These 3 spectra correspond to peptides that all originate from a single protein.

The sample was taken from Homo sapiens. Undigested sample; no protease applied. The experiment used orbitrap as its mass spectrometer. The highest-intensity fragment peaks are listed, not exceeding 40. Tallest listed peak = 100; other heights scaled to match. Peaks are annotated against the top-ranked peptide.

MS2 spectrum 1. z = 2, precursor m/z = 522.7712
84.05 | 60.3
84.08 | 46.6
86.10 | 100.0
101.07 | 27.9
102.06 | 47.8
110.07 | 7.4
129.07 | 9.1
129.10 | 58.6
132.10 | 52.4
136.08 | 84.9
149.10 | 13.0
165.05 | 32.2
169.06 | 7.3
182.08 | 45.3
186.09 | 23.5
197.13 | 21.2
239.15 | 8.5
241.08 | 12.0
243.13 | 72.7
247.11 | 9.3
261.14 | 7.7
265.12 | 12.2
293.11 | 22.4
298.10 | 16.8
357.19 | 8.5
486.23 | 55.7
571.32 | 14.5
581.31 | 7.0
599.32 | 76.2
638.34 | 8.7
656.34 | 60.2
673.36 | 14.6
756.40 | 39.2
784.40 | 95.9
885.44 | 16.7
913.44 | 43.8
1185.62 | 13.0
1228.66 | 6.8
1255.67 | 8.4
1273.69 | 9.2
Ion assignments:
ion	m/z
immonium E-H2O	84.05
immonium L/I	86.10
immonium Q	101.07
immonium E	102.06
y1	132.10
int(GQ)	186.09
y2-H2O	243.13
y2	261.14
b3	357.19
b4	486.23
a5	571.32
b5-H2O	581.31
b5	599.32
b6	656.34
a7	756.40
b7	784.40
a8	885.44
b8	913.44
Match: RAEELGQEL
Est. probability: 99%

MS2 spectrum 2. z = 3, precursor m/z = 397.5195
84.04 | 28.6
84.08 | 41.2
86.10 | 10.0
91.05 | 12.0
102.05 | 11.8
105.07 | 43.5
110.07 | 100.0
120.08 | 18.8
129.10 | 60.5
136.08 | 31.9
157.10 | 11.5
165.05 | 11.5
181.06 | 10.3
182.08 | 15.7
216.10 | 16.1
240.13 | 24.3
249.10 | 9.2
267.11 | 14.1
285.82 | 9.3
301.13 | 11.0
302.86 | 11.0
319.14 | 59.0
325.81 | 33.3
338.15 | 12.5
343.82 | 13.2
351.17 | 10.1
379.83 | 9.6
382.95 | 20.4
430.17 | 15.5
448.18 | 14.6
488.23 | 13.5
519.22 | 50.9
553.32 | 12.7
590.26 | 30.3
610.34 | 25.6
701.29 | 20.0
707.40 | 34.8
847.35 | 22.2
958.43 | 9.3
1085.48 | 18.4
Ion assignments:
ion	m/z
immonium E-H2O	84.04
immonium K-NH3	84.08
immonium E	102.05
immonium H	110.07
immonium Y	136.08
y1	182.08
b2	216.10
int(EH-H2O)	249.10
int(EH)	267.11
y2-H2O	301.13
y2	319.14
int(AEH)	338.15
y3-H2O	430.17
y3	448.18
y8(2+)	488.23
y4	519.22
y5	590.26
y6-NH3	701.29
y7	847.35
y8-NH3	958.43
Match: SQKEQAAEHY
Est. probability: 99%

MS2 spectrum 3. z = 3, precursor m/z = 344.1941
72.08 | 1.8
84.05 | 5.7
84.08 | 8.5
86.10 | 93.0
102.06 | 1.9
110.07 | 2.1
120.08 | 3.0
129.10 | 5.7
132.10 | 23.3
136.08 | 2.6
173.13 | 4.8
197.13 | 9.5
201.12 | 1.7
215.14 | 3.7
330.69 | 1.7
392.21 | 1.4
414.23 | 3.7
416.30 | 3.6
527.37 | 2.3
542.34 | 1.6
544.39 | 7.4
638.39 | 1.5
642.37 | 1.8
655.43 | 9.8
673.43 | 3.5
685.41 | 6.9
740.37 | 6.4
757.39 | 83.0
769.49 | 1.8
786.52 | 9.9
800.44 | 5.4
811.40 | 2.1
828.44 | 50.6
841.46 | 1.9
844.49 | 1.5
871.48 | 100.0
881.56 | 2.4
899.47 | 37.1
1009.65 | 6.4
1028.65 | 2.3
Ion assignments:
ion	m/z
immonium E-H2O	84.05
immonium L/I	86.10
immonium E	102.06
y1	132.10
a2	173.13
b2	201.12
b5	642.37
b6-NH3	740.37
b6	757.39
a7	800.44
b7-NH3	811.40
b7	828.44
a8	871.48
b8	899.47
Match: SLRERDAAL
Est. probability: 98%

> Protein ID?
Nuclear mitotic apparatus protein 1 (NUMA1, Q14980).